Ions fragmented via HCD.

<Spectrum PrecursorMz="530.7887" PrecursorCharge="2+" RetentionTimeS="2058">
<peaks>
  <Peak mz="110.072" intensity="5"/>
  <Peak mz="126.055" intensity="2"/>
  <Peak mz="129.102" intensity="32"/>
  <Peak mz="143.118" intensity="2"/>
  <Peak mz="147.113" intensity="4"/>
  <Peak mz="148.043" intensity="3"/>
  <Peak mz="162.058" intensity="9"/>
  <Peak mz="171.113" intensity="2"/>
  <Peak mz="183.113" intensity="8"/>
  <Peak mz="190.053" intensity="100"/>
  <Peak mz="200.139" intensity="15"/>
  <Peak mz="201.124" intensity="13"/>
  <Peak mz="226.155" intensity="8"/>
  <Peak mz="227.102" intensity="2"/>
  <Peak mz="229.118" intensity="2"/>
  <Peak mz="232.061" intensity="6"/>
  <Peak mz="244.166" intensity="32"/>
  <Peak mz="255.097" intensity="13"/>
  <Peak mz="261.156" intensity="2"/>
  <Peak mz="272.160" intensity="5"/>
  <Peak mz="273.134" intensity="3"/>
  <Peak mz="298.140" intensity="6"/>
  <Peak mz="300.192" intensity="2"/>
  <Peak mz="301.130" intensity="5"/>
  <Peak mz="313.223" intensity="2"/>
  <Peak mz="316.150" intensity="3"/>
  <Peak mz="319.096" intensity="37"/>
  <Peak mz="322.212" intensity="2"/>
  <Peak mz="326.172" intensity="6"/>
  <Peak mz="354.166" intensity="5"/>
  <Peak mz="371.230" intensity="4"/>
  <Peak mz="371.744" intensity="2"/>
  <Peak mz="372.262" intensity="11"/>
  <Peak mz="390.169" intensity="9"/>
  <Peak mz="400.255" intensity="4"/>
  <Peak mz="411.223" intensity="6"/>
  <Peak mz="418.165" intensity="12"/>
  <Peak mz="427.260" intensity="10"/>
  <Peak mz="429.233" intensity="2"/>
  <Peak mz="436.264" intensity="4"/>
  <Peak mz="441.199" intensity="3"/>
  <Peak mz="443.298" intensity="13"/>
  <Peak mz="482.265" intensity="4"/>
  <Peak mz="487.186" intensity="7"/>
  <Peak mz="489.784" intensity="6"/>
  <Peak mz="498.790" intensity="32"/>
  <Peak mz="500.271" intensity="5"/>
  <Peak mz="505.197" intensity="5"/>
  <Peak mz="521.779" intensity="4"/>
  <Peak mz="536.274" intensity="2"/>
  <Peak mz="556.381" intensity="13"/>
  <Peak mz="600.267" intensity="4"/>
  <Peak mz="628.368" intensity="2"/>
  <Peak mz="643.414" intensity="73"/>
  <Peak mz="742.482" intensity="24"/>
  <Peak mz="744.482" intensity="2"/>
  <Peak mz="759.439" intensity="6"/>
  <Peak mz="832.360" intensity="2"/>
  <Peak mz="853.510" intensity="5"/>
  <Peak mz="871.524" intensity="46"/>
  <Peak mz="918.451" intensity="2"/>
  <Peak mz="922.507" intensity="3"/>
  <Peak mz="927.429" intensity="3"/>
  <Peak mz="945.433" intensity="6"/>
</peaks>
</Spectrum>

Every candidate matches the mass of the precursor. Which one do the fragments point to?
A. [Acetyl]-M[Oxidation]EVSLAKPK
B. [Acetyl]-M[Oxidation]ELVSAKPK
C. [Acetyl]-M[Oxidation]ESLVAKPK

The answer is A, [Acetyl]-M[Oxidation]EVSLAKPK. Tally of matched b and y ions: 15 for A, 10 for B and 10 for C.

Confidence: secure
Fragment ions:
y1-H2O	129.102
y1	147.113
a1	162.058
internal SL-H2O	183.113
b1	190.053
internal AK	200.139
internal SL	201.124
y2-H2O	226.155
internal EV	229.118
y2	244.166
b2-CH4SO	255.097
internal SLA	272.160
internal EVS-H2O	298.140
internal VSL	300.192
internal LAK	313.223
internal EVS	316.150
b2	319.096
y6^2+	322.212
b3-CH4SO	354.166
internal VSLA	371.230
y7^2+	371.744
y3	372.262
a3	390.169
internal SLAK	400.255
b3	418.165
y8-H2O^2+	427.260
internal EVSL	429.233
y8^2+	436.264
b4-CH4SO	441.199
y4	443.298
b4-H2O	487.186
prec-CH4SO^2+	498.790
b4	505.197
prec-H2O^2+	521.779
y5	556.381
b5-H2O	600.267
y6	643.414
y7	742.482
y8-H2O	853.510
y8	871.524